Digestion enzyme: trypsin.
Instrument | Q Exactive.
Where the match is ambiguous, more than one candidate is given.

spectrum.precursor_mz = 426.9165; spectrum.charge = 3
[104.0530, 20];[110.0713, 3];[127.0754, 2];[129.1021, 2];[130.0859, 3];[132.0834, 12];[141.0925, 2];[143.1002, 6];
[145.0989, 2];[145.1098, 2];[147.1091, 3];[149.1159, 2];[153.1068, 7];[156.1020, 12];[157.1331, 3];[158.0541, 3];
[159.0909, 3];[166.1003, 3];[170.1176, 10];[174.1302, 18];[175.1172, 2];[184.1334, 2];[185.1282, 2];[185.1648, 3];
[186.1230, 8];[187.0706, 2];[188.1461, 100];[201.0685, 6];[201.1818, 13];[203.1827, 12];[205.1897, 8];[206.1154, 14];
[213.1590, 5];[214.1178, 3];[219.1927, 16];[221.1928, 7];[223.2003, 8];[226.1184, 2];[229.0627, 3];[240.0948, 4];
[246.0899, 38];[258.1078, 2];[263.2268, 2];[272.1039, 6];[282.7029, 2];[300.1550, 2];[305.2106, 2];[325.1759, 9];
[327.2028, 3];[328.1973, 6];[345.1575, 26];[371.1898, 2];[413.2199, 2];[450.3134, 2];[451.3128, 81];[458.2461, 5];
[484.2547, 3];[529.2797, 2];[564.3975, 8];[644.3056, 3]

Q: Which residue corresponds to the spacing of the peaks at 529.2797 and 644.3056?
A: A gap of 115.0259 fits aspartate (D), residue mass 115.0269.

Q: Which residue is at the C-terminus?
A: K (lysine).

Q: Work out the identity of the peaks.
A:
y1 451.3128
y2 564.3975
y2^2+ 282.7029
b2 246.0899
b3 345.1575
b4 458.2461
b5 529.2797
b6 644.3056
b2-NH3 229.0627
internal-ADA 258.1078
internal-LAD 300.1550
internal-NVL 327.2028
internal-LADA 371.1898
immonium M 104.0530
whole tag 305.2106

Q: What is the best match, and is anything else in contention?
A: MNVLADALK(itraq8) - very strong

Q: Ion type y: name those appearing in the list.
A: y1 and y2.

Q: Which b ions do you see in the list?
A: b2, b3, b4, b5 and b6.